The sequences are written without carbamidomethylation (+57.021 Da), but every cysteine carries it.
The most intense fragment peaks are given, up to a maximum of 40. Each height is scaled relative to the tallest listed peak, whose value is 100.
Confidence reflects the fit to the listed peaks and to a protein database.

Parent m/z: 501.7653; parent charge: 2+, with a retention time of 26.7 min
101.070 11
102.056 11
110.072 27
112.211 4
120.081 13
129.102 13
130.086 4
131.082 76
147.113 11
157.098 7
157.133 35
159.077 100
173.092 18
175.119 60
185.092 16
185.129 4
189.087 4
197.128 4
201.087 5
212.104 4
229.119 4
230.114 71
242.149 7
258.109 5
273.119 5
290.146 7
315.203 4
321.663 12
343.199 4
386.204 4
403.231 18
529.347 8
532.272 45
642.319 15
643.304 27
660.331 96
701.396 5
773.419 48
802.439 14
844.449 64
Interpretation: SAAIQEIDR (prob. 0.99)
Matched intensity: 83%; Measured neutral mass: 1001.516 Da; Order taken from the database: S1-A2
Marked peaks:
175.119	y1 +R
290.146	y2 +D
403.231	y3 +I
532.272	y4 +E
660.331	y5 +Q
773.419	y6 +I
844.449	y7 +A
159.077	b2 +SA
230.114	b3 +A
343.199	b4 +I
273.119	y2-NH3
386.204	y3-NH3
642.319	y5-H2O
643.304	y5-NH3
321.663	y5-H2O++
212.104	b3-H2O
131.082	a2
315.203	a4
157.133	int. AI-CO
185.129	int. AI
229.119	int. ID
242.149	int. IQ
258.109	int. QE
101.070	immonium Q
102.056	immonium E

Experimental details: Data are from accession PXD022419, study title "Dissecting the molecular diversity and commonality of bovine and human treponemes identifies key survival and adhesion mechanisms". Experimental condition: organism: Treponema pedis; material: cell pellet. Enzyme used for proteolysis: trypsin. Acquisition was done on Q Exactive.